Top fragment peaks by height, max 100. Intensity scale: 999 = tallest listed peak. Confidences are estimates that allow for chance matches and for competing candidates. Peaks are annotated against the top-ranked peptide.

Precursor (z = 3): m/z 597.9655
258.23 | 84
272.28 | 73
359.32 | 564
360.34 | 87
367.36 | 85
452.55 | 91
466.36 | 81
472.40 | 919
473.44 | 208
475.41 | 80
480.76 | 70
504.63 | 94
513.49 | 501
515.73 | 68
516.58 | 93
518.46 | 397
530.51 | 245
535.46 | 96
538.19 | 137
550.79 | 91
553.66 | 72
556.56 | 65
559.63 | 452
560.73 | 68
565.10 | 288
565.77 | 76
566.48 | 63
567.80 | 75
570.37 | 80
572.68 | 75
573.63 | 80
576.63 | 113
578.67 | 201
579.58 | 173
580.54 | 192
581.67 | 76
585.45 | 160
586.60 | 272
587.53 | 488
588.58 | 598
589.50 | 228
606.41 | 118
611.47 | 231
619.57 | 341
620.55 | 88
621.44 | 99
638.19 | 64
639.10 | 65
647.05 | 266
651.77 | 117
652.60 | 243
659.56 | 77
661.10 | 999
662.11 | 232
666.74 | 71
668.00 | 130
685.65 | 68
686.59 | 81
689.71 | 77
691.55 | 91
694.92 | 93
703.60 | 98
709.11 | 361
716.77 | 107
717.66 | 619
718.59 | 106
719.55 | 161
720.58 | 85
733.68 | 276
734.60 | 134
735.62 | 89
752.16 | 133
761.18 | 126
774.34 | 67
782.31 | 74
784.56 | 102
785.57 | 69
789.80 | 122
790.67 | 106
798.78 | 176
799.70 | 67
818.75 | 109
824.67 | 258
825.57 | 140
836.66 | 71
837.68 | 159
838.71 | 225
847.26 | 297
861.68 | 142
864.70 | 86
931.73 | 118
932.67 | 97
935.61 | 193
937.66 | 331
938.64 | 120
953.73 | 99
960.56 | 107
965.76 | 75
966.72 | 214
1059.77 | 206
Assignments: 272.28: y2, 359.32: y3, 360.34: y3 M+1, 466.36: b8^2, 472.40: y4, 473.44: y4 M+1, 530.51: b10^2, 587.53: b11^2, 619.57: y5, 620.55: y5 M+1, 661.10: b12^2, 717.66: b13^2, 719.55: y12^2, 733.68: y6, 734.60: y6 M+1, 761.18: b14^2, 784.56: b7, 798.78: y14^2, 847.26: y15^2, 861.68: y8, 1059.77: b10
Candidates:
  VPSAHYEFGANFLSPR	confident
Modifications: none | Cleavages seen: 10 of 15 | Protein: Mitochondrial import receptor subunit TOM40-1 (SELMODRAFT_180110, D8QNZ8) | Residues: 107-122 | Neutral mass: 1790.875 Da | Residues whose order the peaks leave open: S3-A4, H5-E7, G9-A10, P15-R16

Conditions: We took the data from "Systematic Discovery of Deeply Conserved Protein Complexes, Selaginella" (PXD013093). Material from Selaginella moellendorffii was analysed. Native extract in Tris/NaCl/NP40 buffer; SEC or triple-column ion exchange (PolyWax, PolyWax, PolyCAT) HPLC fractionation; SP3 or ultrafiltration buffer exchange, reduction/alkylation, trypsin digest, C18 desalting; 75 min data-dependent LC-MS/MS on Orbitrap Fusion/Lumos. The sample: run type: fraction series; material: green tissue; extract: native protein extract, size exclusion chromatography; fraction: SEC fraction 12. Protein digestion was performed with trypsin. MS/MS acquired on Orbitrap Fusion Lumos. Fragments were measured at unit resolution, so match them within 0.5 m/z.